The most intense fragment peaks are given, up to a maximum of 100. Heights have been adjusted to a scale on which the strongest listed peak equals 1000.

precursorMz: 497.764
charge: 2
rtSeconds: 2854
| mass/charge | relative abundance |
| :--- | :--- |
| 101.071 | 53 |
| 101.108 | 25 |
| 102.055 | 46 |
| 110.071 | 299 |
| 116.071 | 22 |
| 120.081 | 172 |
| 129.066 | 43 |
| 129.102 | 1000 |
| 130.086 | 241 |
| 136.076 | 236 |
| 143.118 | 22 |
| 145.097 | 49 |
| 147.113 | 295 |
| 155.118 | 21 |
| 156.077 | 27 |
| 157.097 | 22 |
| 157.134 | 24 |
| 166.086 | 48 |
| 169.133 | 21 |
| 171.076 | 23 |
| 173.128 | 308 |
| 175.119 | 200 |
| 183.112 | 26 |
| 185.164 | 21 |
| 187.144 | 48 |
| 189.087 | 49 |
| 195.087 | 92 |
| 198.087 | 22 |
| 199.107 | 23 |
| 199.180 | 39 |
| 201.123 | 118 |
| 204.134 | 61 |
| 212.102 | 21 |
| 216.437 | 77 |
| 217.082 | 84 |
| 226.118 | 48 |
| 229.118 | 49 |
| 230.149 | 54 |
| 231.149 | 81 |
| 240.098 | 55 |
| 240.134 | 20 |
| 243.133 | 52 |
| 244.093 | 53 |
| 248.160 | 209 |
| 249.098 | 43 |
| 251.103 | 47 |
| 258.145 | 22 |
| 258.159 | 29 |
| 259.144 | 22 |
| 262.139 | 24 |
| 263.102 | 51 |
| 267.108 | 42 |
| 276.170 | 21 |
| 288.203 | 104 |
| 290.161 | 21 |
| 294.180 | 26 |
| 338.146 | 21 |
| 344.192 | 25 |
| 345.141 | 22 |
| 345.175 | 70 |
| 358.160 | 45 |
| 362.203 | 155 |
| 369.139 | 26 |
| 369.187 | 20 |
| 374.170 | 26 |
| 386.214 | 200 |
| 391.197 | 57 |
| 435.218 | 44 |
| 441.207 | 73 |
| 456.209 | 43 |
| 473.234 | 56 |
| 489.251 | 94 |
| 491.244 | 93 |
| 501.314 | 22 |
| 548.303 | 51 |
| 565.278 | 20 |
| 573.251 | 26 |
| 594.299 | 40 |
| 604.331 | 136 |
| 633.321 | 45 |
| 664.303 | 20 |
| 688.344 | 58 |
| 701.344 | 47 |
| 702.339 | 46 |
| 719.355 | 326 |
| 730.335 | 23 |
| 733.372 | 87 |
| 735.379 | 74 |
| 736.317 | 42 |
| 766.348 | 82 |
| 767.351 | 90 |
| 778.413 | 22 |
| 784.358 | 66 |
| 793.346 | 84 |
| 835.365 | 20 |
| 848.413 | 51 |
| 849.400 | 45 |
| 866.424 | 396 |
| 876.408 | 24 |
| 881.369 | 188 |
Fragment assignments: 101.108 (a1) | 102.055 (E immonium) | 120.081 (F immonium) | 129.102 (y1-H2O) | 130.086 (y1-NH3) | 147.113 (y1) | 230.149 (y2-H2O) | 248.160 (y2) | 258.159 (b2-H2O) | 259.144 (b2-NH3) | 276.170 (b2) | 344.192 (y3-H2O) | 345.141 (ENT internal) | 345.175 (y3-NH3) | 358.160 (DLE internal) | 362.203 (y3) | 374.170 (b3-NH3) | 391.197 (b3) | 473.234 (y4-H2O) | 489.251 (precursor-NH3++) | 491.244 (y4) | 604.331 (y5) | 633.321 (b5) | 701.344 (y6-H2O) | 719.355 (y6) | 730.335 (b6-NH3) | 848.413 (b7) | 849.400 (y7-NH3) | 866.424 (y7)
Proposed peptides:
1. KFDLENTK, 99%
Calculated mass: 993.5131 Da
Intensity explained: 47%
Bonds covered: 7 of 7
Observed mass: 993.513 Da

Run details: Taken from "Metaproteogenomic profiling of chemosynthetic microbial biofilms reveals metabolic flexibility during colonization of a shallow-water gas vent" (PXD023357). Recorded for this sample: organism: microbial mat metagenome (Epsilon- and Gammaproteobacteria); material: filamentous microbial biofilm; setting: shallow-water marine gas vent, about 3 m depth; extract: total protein, Laemmli buffer and urea, in-gel trypsin digest; method: label-free nanoLC-MS/MS, C18, Q Exactive HF, data-dependent acquisition. The proteins had been digested by trypsin.